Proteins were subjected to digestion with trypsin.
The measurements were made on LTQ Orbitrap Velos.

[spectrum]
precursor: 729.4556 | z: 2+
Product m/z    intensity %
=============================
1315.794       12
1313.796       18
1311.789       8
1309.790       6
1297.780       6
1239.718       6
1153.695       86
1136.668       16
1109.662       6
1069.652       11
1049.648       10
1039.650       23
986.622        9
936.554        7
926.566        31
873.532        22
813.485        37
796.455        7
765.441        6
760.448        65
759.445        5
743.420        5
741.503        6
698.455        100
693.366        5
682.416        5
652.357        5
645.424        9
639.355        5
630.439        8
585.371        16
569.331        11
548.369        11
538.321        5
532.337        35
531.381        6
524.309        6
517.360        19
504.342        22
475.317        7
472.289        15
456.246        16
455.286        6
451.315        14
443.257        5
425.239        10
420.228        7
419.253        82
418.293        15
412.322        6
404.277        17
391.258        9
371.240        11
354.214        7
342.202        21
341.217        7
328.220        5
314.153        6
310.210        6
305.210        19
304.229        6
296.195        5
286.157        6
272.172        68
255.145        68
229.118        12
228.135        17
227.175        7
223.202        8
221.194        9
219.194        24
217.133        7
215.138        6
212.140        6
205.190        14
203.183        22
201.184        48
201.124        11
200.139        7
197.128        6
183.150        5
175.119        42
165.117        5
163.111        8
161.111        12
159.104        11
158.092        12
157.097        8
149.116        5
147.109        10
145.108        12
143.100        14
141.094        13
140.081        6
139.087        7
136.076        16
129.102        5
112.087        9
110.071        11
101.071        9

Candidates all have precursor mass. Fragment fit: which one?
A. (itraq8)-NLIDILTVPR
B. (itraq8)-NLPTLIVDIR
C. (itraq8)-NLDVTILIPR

Select A ((itraq8)-NLIDILTVPR). The b and y ion matches total 15 for A, 5 for B and 6 for C.

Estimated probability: 0.99
Peak assignments: 698.46 is y6; 419.25 is b1; 272.17 is y2; 255.15 is y2-NH3; 760.45 is b4; 175.12 is y1; 813.49 is y7; 532.34 is b2; 926.57 is y8; 1039.65 is y9; 873.53 is b5; 504.34 is a2; 342.20 is int(LID); 305.21 is whole tag; 585.37 is y5; 472.29 is y4; 158.09 is y1-NH3; 229.12 is int(ID); 201.12 is int(TV); 371.24 is y3; 1069.65 is b7-H2O; 645.42 is b3; 986.62 is b6; 112.09 is R-NH3 immonium; 391.26 is a1; 354.21 is y3-NH3; 796.46 is y7-NH3; 227.18 is int(LI); 341.22 is y6-NH3^2; 310.21 is int(ILT-H2O); 455.29 is int(LIDI); 197.13 is int(VP); 215.14 is int(LT); 328.22 is int(ILT); 743.42 is b4-NH3